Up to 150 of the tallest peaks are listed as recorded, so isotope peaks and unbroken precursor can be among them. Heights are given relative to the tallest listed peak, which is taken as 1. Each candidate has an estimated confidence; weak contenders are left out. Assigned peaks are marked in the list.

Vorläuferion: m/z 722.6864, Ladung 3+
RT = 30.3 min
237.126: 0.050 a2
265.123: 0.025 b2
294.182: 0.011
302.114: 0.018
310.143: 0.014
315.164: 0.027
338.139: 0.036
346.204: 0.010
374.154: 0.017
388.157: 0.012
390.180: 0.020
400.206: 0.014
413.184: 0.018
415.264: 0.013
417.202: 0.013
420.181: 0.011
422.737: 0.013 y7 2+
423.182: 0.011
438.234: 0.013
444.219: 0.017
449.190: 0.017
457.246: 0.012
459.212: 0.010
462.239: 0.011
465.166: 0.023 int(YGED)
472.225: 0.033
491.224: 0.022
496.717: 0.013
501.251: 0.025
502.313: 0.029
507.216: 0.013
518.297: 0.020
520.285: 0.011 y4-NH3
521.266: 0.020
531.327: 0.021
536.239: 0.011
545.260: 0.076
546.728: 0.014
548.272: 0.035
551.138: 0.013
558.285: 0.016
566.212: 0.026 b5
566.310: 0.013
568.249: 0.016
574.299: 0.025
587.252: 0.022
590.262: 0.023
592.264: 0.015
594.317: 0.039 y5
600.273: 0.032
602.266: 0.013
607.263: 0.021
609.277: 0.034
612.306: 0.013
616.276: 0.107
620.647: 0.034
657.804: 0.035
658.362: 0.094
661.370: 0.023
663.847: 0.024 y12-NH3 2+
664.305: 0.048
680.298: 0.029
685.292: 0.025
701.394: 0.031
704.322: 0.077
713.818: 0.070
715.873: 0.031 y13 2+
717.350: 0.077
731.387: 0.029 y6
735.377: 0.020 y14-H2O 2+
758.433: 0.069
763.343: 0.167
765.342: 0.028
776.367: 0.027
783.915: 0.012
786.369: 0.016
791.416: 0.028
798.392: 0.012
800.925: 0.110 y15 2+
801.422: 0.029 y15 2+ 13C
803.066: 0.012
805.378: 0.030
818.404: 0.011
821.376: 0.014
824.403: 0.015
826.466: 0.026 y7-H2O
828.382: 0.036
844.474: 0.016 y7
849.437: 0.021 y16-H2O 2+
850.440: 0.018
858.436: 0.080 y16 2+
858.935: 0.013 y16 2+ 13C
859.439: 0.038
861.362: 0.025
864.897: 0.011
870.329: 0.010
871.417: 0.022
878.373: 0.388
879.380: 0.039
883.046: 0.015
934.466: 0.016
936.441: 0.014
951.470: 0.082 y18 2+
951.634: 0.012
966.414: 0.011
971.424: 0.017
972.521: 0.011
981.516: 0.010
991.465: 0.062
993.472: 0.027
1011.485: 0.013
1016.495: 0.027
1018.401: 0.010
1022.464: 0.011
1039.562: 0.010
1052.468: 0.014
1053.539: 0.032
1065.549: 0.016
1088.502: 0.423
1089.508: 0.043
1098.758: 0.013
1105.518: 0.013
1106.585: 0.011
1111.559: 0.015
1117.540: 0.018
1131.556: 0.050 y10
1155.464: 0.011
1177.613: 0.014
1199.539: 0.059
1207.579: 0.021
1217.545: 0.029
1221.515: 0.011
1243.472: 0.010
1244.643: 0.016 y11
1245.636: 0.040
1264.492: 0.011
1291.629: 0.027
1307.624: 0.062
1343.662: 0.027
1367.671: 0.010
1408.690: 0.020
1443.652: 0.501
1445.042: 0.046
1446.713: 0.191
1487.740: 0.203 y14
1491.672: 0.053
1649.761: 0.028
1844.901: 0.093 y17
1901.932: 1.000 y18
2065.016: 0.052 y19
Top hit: TYGEDLGSVLDGDLHGDFKK (confidence 0.99)
Modified residues: none
Chemical formula: C95H144N24O34
Calculated monoisotopic mass: 2165.0277 Da
Mass error: +4.5 ppm
Explained intensity: 31%
Cleavages seen: 12 of 19
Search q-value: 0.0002
Precursor neutral mass: 2165.037 Da
Residues the ladder does not order: S8-V9, D11-D13, G16-K20

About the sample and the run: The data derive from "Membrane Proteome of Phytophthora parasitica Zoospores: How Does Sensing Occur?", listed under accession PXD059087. In terms of species, the sample is from Phytophthora nicotianae. Recorded for this sample: material: zoospore flagella membrane fraction; time: zoospore stage; medium: V8 liquid medium, then 2% water agar for 7 days, zoospores released in water; extract: membrane-enriched (Mem-PER), SDS-PAGE gel band in-gel tryptic digest. The peptides result from digestion with trypsin. Note that the instrument was timsTOF Pro.